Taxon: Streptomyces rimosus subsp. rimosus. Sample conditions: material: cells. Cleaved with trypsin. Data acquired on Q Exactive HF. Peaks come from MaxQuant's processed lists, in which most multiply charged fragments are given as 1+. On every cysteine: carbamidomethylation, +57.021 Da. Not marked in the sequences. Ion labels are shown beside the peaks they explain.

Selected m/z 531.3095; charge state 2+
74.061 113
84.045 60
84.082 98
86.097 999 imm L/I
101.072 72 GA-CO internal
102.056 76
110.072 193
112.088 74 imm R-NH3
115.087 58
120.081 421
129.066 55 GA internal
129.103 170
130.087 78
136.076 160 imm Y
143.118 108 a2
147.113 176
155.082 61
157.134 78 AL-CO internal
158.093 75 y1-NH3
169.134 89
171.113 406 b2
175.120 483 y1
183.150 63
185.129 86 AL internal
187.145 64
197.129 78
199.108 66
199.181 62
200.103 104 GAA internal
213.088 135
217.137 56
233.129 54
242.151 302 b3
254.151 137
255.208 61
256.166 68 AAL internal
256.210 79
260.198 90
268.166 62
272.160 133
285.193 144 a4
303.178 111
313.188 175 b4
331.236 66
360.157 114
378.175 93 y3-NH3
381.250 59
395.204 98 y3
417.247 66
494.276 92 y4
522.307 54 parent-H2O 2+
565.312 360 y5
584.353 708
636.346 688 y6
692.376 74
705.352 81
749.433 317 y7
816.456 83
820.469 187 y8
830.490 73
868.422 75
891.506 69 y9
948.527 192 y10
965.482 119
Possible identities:
* LGAALAAVYGR [0.99]
Modified residues: none; Theoretical neutral mass: 1060.6029 Da; Bonds covered: 9 of 10; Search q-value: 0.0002; Protein match: ATP synthase subunit delta (atpH, A0ABY3YYH3); Position in protein: 219-229; Protein's organism: Streptomyces rimosus; Neutral mass: 1060.604 Da